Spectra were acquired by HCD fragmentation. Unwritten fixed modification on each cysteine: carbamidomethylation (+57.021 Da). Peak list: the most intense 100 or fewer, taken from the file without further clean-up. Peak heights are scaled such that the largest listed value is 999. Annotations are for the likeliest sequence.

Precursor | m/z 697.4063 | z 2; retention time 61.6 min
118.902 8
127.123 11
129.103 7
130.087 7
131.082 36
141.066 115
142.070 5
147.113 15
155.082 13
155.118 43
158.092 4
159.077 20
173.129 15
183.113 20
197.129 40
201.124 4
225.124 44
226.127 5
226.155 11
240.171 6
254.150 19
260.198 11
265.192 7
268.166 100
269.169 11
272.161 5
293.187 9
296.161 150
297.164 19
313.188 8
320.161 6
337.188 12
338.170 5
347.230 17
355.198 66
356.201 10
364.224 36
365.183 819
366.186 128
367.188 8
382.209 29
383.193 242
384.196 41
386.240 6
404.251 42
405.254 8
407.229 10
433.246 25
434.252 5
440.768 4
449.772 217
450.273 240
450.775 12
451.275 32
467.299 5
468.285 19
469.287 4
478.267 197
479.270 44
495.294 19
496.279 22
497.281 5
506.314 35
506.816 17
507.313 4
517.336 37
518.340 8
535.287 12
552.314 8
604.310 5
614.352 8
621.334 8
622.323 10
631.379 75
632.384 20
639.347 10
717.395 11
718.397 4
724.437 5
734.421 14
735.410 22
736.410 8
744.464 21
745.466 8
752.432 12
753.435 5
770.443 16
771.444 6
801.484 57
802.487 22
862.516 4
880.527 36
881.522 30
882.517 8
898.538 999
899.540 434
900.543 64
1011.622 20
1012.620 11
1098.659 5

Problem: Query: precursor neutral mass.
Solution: (m/z − 1.00728) × 2 = 1392.798 Da.

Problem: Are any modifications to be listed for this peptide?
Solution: Yes, the peptide bears cyclisation to pyroglutamate on the N-terminus.

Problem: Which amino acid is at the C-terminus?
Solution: Lysine, written K.

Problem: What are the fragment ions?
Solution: 147.113 y1 +K, 260.198 y2 +L, 347.230 y3 +S, 404.251 y4 +G, 517.336 y5 +L, 631.379 y6 +N, 744.464 y7 +L, 801.484 y8 +G, 898.538 y9 +P, 449.772 y9 2+, 1011.622 y10 +L, 506.314 y10 2+, 1098.659 y11 +S, 225.124 b2 +[-17.0265]-QL, 296.161 b3 +A, 383.193 b4 +S, 496.279 b5 +L, 129.103 y1-H2O, 130.087 y1-NH3, 386.240 y4-H2O, 614.352 y6-NH3, 364.224 y7-NH3 2+, 880.527 y9-H2O, 440.768 y9-H2O 2+, 365.183 b4-H2O, 478.267 b5-H2O, 197.129 a2, 268.166 a3, 355.198 a4, 468.285 a5, 131.082 int AS-CO, 141.066 int AS-H2O, 155.082 int PG, 159.077 int AS, 173.129 int SL-CO, 183.113 int SL-H2O, 201.124 int SL, 254.150 int LAS-H2O, 272.161 int LAS, 382.209 int PGLN, 495.294 int PGLNL, 552.314 int PGLNLG, 142.070 int AS-H2O M+1, 226.127 b2 M+1, 269.169 a3 M+1, 297.164 b3 M+1, 356.201 a4 M+1, 366.186 b4-H2O M+1, 367.188 b4-H2O M+2, 384.196 b4 M+1, 405.254 y4 M+1, 450.273 y9 2+ M+1, 450.775 y9 2+ M+2, 469.287 a5 M+1, 479.270 b5-H2O M+1, 497.281 b5 M+1, 506.816 y10 2+ M+1, 507.313 y10 2+ M+2, 518.340 y5 M+1, 632.384 y6 M+1, 745.466 y7 M+1, 802.487 y8 M+1, 899.540 y9 M+1, 900.543 y9 M+2, 1012.620 y10 M+1

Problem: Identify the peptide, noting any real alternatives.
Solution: {"[-17.0265]-QLASLPGLNLGSLK": "99%"}

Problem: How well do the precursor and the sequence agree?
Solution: Referenced to the computed m/z of 697.4061, the error is +0.3 ppm.